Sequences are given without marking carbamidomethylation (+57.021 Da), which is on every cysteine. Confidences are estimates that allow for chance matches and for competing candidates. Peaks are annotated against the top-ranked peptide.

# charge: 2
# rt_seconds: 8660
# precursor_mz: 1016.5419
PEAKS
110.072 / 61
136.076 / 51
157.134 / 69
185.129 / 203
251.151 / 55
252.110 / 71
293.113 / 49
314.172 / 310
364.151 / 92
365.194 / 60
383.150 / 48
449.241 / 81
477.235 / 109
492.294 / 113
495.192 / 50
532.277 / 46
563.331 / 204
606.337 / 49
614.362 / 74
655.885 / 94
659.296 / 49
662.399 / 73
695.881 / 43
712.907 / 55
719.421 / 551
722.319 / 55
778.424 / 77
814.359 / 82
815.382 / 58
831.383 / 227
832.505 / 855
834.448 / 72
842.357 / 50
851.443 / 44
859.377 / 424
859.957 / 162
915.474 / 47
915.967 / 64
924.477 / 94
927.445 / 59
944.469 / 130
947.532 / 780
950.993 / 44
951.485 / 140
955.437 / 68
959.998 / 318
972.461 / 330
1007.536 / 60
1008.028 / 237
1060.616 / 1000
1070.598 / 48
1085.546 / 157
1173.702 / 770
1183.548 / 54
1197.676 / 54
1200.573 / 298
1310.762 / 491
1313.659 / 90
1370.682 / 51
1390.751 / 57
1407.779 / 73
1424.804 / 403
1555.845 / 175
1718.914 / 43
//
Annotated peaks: y4+ (492.294), y5+ (563.331), y6+ (662.399), y7+ (719.421), y8+ (832.505), y9+ (947.532), y10+ (1060.616), y11+ (1173.702), y12+ (1310.762), y12++ (655.885), y13+ (1424.804), y13++ (712.907), y14+ (1555.845), y14++ (778.424), y15+ (1718.914), y15++ (859.957), y16++ (924.477), y17++ (959.998), b2+ (185.129), b3+ (314.172), b4+ (477.235), b6+ (722.319), b7+ (859.377), b8+ (972.461), b9+ (1085.546), b10+ (1200.573), b11+ (1313.659), b12+ (1370.682), b17++ (950.993), y13-NH3+ (1407.779), y15-NH3++ (851.443), y16-H2O++ (915.474), y16-NH3++ (915.967), y17-NH3++ (951.485), b7-NH3+ (842.357), b8-NH3+ (955.437), b10-NH3+ (1183.548), a2+ (157.134), a4+ (449.241), a7+ (831.383), a8+ (944.469), precursor-H2O++ (1007.536), precursor-NH3++ (1008.028), internal-HL (251.151), internal-NH (252.110), internal-EY (293.113), internal-AEY (364.151), internal-NHL (365.194), internal-MNH (383.150), internal-AEYM (495.192), imm(H) (110.072), imm(Y) (136.076)
Best match: IAEYMNHLIDIGVAGFRI
ID confidence: weak, 50%
Next best: IAEYMNHLIDIGVAGFRL (weak, 50%)
Neutral mass: 2031.069 Da

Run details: The biological material was derived from Homo sapiens. Sample details: material: stimulated saliva; extract: LysC and trypsin digest; method: nano-LC C18 reversed phase, Q Exactive HF, top12 DDA HCD. The fragments were produced by HCD.